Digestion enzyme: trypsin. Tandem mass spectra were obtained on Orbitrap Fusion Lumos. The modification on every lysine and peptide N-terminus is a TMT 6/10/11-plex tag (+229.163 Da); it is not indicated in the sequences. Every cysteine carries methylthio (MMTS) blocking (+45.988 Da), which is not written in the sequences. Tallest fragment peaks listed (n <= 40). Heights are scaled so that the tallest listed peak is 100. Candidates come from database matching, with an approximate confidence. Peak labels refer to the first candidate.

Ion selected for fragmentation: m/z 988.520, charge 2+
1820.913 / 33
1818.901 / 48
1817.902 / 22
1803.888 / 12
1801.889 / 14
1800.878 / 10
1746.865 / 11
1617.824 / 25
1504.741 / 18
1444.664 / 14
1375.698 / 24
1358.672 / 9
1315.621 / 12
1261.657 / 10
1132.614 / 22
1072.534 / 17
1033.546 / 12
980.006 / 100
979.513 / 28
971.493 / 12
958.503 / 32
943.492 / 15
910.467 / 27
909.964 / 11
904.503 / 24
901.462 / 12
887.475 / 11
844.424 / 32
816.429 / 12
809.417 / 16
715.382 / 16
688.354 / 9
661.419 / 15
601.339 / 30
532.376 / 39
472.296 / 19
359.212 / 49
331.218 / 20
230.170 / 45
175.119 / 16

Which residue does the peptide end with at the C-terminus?
R, that is, arginine.

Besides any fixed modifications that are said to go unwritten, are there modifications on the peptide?
Yes, as follows: deamidation on Q10.

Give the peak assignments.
[(175.119, "y1+"), (532.376, "y2+"), (661.419, "y3+"), (904.503, "y5+"), (1033.546, "y6+"), (1132.614, "y7+"), (1261.657, "y8+"), (1375.698, "y9+"), (688.354, "y9++"), (1504.741, "y10+"), (1617.824, "y11+"), (809.417, "y11++"), (359.212, "b1+"), (472.296, "b2+"), (601.339, "b3+"), (715.382, "b4+"), (844.424, "b5+"), (943.492, "b6+"), (1072.534, "b7+"), (1315.621, "b9+"), (1444.664, "b10+"), (901.462, "b11++"), (887.475, "y5-NH3+"), (1358.672, "y9-NH3+"), (331.218, "a1+"), (816.429, "a5+"), (979.513, "precursor-H2O++"), (980.006, "precursor-NH3++"), (230.170, "tag ion")]

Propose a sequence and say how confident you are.
ELENEVENEQ[+0.9840]KR, almost certain, 99%